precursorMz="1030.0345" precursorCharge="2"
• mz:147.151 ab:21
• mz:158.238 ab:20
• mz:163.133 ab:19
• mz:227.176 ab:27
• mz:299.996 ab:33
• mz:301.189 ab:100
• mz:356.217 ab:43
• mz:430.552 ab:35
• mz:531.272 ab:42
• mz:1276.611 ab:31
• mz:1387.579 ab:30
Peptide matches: {"LLELEGQGMLTITETEPGK": 0.60}
Peak annotations: b2 227.176, y3 301.189, b3 356.217, y5 531.272

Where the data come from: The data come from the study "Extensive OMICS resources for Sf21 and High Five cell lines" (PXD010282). Species in the dataset: Spodoptera frugiperda and Trichoplusia ni. The sample: strain: High Five; material: cells; extract: tryptic peptides, high pH reversed-phase prefractionated; method: MaxQuant Andromeda peak list, HCD FTMS. The digestion used trypsin. Fragment peaks have been charge-reduced to 1+ wherever their charge could be determined.